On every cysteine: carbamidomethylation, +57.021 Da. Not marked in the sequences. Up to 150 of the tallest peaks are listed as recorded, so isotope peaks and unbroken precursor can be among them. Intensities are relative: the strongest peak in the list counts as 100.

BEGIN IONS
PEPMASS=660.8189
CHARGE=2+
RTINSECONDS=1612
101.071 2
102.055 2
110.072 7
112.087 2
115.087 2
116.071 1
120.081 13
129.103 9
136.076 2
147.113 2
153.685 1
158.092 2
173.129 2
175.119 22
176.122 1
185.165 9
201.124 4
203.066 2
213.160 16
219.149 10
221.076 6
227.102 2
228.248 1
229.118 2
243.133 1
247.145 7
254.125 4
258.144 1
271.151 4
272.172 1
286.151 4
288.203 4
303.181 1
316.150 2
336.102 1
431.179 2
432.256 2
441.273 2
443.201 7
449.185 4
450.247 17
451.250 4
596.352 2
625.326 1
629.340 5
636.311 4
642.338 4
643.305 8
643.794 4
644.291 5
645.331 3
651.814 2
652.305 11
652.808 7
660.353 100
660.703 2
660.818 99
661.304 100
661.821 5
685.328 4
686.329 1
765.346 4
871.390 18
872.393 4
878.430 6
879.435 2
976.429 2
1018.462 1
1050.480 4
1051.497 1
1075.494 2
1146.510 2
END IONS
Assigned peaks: 101.071 imm Q | 102.055 imm E | 112.087 imm R-NH3 | 120.081 imm F | 158.092 y1-NH3 | 175.119 y1 | 176.122 y1 iso1 | 201.124 internal DI-CO | 229.118 internal DI | 243.133 internal IE | 254.125 b2-NH3 | 271.151 b2 | 286.151 y2-NH3 | 303.181 y2 | 443.201 b4 | 450.247 y3 | 451.250 y3 iso1 | 636.311 y5 | 651.814 parent-H2O(2+) | 652.305 parent-NH3(2+) | 652.808 parent-NH3(2+) iso1 | 660.818 parent(2+) | 685.328 b6 | 686.329 b6 iso1 | 765.346 y6 | 871.390 b8 | 872.393 b8 iso1 | 878.430 y7 | 879.435 y7 iso1 | 976.429 y8-NH3 | 1018.462 b9 | 1050.480 y9 | 1146.510 b10
Peptide: NRGDIEADFQR
Confidence: 0.99
Monoisotopic mass: 1319.6218 Da
Matched intensity: 44%
From protein: Polyketide TA biosynthesis protein TaC (taC, Q1D5E5)
Protein positions: 272-282
Observed mass: 1319.623 Da
Residues the ladder does not order: N1-R2, G3-D4, A7-D8

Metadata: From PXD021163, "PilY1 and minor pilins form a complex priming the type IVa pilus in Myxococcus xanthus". This sample is of Myxococcus xanthus DK 1622 origin. The study asks how PilY1 and four minor pilins contribute to type IVa pilus extension in Myxococcus xanthus. Label-free proteomics was used on whole-cell extracts of cells grown on CTT agar and on pull-downs of tagged PilY1.3 or PilW3 against tagged GFP controls, to find interaction partners within the pilus machine. Recorded for this sample: strain: DK1622 derivative. The proteins had been digested by trypsin. The peptides were measured on Q Exactive.